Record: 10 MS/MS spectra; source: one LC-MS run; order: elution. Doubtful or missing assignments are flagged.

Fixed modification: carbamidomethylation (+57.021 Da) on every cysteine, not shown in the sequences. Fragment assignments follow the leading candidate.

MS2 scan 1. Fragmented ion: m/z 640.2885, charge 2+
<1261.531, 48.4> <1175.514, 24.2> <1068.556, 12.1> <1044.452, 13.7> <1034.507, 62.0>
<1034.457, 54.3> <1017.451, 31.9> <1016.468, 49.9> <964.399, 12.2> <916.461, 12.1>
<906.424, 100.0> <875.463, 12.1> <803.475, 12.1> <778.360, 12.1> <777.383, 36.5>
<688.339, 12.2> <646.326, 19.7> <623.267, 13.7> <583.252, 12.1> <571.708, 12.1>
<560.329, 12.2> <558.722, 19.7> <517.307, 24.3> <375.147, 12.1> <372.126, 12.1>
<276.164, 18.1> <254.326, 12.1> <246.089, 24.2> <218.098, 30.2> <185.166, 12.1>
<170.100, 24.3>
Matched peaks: 218.098 is a2; 246.089 is b2; 517.307 is y4; 777.383 is y6; 906.424 is y7; 1016.468 is y8-H2O; 1017.451 is y8-NH3
Call: NMQEMELQEK
ID confidence: high, 85%
Other candidates: something else (very low, 15%)
Share of listed intensity explained: 39%
Backbone bonds with an ion: 4 of 9

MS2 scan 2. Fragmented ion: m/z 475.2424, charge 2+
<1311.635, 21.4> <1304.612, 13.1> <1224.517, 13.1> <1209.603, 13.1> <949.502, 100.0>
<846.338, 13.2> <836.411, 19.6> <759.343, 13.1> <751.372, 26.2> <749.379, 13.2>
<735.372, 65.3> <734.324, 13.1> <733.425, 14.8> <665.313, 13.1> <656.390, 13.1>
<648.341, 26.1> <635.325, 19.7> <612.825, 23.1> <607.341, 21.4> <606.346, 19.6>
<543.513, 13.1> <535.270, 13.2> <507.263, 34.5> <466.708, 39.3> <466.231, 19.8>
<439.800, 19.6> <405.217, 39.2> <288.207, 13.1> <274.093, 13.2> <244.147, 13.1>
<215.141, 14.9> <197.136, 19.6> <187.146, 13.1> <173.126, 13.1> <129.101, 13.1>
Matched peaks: -
Call: no confident match

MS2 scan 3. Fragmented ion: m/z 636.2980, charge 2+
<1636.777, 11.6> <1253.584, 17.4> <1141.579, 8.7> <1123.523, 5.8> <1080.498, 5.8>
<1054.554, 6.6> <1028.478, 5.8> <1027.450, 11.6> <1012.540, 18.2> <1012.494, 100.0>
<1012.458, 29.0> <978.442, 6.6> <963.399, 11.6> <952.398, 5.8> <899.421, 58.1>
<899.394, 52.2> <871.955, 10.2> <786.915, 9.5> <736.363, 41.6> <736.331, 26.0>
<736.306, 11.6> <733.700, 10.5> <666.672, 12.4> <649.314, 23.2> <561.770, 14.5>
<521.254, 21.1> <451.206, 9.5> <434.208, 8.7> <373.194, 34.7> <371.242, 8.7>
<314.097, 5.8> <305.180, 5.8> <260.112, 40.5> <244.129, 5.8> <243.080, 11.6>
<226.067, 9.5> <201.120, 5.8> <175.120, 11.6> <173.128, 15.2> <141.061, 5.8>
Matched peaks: 175.120 is y1; 243.080 is b2-NH3; 260.112 is b2; 373.194 is b3; 521.254 is y4; 561.770 is y9-H2O++; 649.314 is y5; 899.421 is y7; 1012.494 is y8; 1123.523 is y9-NH3
Call: MQLYSQSVCR
ID confidence: very high, 98%
Share of listed intensity explained: 45%
Backbone bonds with an ion: 5 of 9

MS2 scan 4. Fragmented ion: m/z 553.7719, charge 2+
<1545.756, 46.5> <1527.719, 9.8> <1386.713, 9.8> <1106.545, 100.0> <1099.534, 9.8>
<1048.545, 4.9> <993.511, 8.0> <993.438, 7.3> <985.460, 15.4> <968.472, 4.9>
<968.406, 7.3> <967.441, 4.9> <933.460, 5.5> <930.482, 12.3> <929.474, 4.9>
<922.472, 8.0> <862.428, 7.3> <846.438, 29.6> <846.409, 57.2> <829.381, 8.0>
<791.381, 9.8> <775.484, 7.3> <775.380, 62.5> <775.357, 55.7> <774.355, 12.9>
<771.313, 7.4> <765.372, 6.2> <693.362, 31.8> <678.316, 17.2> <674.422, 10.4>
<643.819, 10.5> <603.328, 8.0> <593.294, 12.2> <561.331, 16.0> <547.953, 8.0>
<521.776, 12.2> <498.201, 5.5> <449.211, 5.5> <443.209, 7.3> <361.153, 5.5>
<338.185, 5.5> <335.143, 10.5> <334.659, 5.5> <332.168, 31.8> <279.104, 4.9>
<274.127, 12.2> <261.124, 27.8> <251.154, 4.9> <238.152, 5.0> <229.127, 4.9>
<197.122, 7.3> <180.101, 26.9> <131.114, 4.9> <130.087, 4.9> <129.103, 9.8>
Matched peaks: -
Call: unidentified

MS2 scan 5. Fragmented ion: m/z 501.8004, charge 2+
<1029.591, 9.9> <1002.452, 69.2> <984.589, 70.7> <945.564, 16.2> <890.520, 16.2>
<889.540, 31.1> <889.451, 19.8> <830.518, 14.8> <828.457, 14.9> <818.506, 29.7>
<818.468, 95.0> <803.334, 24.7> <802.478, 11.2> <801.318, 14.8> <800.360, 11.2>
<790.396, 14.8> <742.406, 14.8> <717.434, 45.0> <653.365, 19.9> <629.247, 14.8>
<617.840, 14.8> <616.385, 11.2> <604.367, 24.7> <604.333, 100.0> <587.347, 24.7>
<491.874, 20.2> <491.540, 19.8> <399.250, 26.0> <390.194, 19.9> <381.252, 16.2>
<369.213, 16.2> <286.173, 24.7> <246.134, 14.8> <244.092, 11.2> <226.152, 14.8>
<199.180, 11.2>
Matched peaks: -
Call: no peptide assigned

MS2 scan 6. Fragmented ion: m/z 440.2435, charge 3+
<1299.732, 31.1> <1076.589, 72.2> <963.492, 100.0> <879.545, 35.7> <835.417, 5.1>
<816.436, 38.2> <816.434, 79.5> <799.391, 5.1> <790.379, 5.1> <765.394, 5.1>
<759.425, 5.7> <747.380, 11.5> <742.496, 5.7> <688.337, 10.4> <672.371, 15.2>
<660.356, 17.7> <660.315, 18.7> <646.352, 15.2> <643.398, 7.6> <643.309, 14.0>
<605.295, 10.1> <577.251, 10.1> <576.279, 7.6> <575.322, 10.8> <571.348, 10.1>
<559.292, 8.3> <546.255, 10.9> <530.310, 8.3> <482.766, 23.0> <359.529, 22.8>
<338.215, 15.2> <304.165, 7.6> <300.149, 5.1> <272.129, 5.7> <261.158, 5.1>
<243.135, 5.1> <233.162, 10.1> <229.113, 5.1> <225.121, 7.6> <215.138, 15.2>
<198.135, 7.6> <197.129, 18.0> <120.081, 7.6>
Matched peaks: 120.081 is immonium F; 215.138 is a2; 225.121 is b2-H2O; 243.135 is b2; 304.165 is internal FGV; 643.309 is y5-NH3; 759.425 is y6; 816.434 is y7; 963.492 is y8; 1076.589 is y9
Call: EILFGVNENRK
ID confidence: moderate, 70%
Other candidates: something else (very low, 30%)

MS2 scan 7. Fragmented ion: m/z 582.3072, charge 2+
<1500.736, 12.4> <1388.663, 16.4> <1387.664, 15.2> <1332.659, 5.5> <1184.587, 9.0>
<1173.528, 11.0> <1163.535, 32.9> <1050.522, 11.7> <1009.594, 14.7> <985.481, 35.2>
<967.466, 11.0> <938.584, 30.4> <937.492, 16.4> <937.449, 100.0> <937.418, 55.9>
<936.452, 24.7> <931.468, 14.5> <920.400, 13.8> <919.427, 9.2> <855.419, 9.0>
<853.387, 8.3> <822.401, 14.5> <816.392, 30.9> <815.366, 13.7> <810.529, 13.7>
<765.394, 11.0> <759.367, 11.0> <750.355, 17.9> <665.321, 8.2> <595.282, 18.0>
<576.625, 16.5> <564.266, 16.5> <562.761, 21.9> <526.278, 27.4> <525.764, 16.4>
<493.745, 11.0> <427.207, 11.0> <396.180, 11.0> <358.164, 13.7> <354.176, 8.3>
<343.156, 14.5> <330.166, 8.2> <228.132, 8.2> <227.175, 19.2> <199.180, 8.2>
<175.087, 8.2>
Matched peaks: -
Call: no confident match

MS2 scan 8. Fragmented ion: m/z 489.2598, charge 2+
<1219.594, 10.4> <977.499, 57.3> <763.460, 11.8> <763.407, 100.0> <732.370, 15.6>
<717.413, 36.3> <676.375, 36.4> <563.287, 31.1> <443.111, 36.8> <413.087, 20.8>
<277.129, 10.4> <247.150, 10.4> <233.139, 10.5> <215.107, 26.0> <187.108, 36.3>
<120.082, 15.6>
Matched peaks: 187.108 is a2; 563.287 is y4; 676.375 is y5; 763.407 is y6
Call: VDSLMREK
ID confidence: moderate, 70%
Other candidates: something else (very low, 30%)

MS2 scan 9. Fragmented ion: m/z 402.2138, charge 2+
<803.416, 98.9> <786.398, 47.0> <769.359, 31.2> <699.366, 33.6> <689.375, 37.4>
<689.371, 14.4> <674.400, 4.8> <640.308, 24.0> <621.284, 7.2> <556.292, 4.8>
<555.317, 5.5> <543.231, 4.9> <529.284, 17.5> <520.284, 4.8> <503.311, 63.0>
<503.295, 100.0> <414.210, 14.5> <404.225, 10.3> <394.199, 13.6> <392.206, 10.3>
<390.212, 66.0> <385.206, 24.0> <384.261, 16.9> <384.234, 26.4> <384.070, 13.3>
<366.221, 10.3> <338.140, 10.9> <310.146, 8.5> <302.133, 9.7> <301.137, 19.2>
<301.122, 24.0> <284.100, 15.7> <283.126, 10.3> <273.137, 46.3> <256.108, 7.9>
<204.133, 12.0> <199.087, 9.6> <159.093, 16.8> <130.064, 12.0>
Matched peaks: -
Call: no reliable match

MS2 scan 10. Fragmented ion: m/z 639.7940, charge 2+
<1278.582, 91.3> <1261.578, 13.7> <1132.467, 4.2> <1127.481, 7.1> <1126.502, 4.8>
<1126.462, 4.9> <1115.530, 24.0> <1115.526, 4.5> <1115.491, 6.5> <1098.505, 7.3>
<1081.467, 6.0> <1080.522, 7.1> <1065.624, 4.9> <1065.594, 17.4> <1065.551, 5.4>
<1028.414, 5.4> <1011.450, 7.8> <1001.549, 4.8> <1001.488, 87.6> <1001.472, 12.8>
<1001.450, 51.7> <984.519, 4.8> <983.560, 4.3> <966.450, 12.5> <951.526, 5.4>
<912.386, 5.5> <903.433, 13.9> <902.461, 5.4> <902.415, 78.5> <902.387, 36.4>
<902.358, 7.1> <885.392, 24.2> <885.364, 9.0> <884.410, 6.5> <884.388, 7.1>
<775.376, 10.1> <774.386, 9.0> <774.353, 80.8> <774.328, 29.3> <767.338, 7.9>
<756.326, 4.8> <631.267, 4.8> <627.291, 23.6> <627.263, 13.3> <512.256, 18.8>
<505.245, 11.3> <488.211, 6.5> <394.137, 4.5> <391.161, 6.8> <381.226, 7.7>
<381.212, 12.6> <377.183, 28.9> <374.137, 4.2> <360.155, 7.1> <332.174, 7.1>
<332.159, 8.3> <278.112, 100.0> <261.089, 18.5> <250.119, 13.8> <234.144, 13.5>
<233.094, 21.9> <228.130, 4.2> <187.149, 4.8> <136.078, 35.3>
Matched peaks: -
Call: no peptide assigned

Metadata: This one is from Fasciola hepatica. Experimental condition: material: extracellular vesicles from excretory-secretory products; time: adult stage, 5 h culture; extract: gravity flow dialysis isolation. Proteins were subjected to digestion with trypsin.